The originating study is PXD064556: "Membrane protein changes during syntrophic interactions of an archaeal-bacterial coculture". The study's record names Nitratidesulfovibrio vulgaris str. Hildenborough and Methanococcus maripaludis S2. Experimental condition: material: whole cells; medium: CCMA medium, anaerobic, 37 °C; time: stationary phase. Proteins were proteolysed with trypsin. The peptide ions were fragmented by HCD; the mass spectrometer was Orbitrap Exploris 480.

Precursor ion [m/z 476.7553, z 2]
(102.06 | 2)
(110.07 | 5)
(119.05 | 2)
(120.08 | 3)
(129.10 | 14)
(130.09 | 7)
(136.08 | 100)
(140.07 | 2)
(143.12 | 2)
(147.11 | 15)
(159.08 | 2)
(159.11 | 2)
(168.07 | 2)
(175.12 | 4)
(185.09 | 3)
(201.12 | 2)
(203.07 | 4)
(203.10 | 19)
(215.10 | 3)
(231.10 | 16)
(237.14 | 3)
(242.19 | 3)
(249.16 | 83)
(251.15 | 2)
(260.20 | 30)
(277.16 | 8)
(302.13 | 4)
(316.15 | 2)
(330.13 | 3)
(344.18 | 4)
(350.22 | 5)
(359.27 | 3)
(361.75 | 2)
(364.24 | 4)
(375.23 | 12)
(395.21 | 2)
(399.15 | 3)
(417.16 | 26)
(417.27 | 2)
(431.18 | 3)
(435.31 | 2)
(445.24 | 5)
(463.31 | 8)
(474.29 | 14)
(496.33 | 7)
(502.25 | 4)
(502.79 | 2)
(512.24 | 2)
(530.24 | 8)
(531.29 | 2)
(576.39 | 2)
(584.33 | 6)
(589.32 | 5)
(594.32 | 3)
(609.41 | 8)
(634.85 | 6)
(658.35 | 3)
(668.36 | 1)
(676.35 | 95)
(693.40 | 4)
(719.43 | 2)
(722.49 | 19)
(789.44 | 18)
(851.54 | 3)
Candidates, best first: {"YISDVDLK": 0.99}
Modified residues: none; Formula: C43H69N9O15; Calculated mass: 951.4913 Da; Cleavages seen: 7 of 7; Protein: Putative (R)-citramalate synthase CimA (cimA, Q6LYH3); Protein's organism: Methanococcus maripaludis; Order taken from the database: none
Peak annotations: y1-H2O+ = 129.10; y1-NH3+ = 130.09; Imm-Y = 136.08; y1+ = 147.11; internal-IS = 201.12; internal-SD = 203.07; internal-DV = 215.10; y2-H2O+ = 242.19; a2+ = 249.16; y2+ = 260.20; b2+ = 277.16; internal-SDV = 302.13; internal-ISD = 316.15; internal-DVD = 330.13; y3+ = 375.23; internal-SDVD = 417.16; y4+ = 474.29; y5+ = 589.32; y6-H2O+ = 658.35; y6+ = 676.35; y7+ = 789.44
Another precursor seems to contribute: TELLHVIK [z=2] - b2+ = 231.10; b3+ = 344.18; y3+ = 359.27; y4+ = 496.33; b5+ = 594.32; y5+ = 609.41; b6+ = 693.40; y6+ = 722.49; y7+ = 851.54